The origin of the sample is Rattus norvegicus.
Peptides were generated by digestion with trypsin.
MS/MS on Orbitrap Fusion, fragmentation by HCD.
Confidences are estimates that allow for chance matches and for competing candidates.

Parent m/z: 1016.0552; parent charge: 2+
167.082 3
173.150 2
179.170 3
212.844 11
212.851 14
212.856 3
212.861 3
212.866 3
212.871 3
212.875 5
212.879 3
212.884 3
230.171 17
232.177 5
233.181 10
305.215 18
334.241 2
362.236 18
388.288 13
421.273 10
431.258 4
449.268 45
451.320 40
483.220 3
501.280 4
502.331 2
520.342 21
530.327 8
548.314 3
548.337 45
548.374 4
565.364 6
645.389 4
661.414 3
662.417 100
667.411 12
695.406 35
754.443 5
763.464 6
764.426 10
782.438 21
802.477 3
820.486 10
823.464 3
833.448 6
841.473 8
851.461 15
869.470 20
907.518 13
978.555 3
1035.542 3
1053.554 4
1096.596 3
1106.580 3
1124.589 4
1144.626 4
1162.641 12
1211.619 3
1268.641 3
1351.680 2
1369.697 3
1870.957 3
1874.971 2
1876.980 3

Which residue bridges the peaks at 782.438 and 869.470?
Taking the difference yields 87.032, in agreement with serine (S), residue mass 87.032.

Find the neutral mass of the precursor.
It comes to 2030.096 Da, via (m/z − 1.00728) × 2.

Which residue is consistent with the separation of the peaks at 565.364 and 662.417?
The match is proline (P): gap 97.053, residue mass 97.053.

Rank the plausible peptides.
(tmtpro)-GSVFSSPSASGTPNK(tmtpro)
Confidence in the match: high
Competing matches: -

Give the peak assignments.
451.320 → y1
565.364 → y2
662.417 → y3
763.464 → y4
820.486 → y5
907.518 → y6
978.555 → y7
1162.641 → y9
362.236 → b1
449.268 → b2
548.337 → b3
695.406 → b4
782.438 → b5
869.470 → b6
1053.554 → b8
1124.589 → b9
1211.619 → b10
1268.641 → b11
1369.697 → b12
645.389 → y3-NH3
802.477 → y5-H2O
1144.626 → y9-H2O
431.258 → b2-H2O
530.327 → b3-H2O
764.426 → b5-H2O
851.461 → b6-H2O
1035.542 → b8-H2O
1106.580 → b9-H2O
1351.680 → b12-H2O
334.241 → a1
421.273 → a2
520.342 → a3
667.411 → a4
754.443 → a5
841.473 → a6
1096.596 → a9
305.215 → intact tag